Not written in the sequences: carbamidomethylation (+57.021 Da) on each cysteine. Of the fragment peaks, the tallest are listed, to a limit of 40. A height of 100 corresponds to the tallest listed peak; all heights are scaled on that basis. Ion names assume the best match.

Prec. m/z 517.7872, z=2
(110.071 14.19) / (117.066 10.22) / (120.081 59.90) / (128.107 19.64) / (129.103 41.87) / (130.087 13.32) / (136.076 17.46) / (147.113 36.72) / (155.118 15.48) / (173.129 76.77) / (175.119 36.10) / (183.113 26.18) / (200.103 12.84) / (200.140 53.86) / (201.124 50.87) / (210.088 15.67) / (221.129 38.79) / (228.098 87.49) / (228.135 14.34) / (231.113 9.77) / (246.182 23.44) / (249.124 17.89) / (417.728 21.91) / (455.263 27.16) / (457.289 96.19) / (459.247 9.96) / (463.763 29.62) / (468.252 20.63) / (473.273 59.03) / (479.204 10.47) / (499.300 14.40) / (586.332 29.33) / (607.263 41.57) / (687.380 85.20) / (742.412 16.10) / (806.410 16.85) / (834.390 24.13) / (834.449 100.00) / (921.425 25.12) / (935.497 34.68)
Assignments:
* 175.119 = y1 +R
* 457.289 = y4 +PGK
* 586.332 = y5 +E
* 687.380 = y6 +T
* 834.449 = y7 +F
* 417.728 = y7++
* 935.497 = y8 +T
* 468.252 = y8++
* 201.124 = b2 +VT
* 459.247 = y8-H2O++
* 183.113 = b2-H2O
* 173.129 = a2
* 221.129 = internal TF-CO
* 231.113 = internal TF-H2O
* 249.124 = internal TF
* 120.081 = immonium F
Peptide candidates: {"VTFTEPGKR": 0.99}
Molecular formula: C46H75N13O14; Share of listed intensity explained: 53%; Order taken from the database: P6-K8
Likely interfering peptide: LSGGLGAGSCR, charge 2, m/z 517.75; its peaks: y4 479.204, y6 607.263, y9 834.390, y10 921.425

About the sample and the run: Biological source: Mus musculus. Sample conditions: material: blood plasma. Peptides were produced with trypsin as the protease. Tandem mass spectra were obtained by HCD.